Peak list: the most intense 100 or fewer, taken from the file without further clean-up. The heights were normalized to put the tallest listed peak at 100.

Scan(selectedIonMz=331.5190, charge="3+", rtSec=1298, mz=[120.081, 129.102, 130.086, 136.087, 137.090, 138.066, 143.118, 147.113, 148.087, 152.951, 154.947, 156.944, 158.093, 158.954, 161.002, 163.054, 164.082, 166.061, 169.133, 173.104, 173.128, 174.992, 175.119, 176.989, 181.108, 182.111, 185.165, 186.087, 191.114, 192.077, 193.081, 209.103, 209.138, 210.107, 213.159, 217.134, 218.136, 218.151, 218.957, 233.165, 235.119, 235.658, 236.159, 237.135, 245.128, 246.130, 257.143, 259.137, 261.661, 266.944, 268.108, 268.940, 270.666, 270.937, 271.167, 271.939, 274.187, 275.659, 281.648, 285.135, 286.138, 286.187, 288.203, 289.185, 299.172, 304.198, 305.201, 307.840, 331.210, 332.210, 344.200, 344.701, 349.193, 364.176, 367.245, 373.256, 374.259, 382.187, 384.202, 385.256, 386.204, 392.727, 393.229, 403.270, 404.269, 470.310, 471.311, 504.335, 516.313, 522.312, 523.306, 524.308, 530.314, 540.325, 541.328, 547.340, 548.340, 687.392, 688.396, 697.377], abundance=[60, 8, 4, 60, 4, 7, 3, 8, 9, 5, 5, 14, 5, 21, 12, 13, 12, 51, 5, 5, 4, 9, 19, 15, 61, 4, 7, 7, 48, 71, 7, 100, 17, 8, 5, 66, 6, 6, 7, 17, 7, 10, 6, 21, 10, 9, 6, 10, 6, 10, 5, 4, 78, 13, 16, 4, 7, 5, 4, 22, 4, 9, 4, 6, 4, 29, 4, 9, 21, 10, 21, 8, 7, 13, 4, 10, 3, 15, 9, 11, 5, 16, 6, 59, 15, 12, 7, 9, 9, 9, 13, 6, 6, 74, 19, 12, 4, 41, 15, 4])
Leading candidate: unidentified

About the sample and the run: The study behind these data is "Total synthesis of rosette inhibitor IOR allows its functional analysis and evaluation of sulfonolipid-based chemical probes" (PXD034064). The peptides result from digestion with trypsin.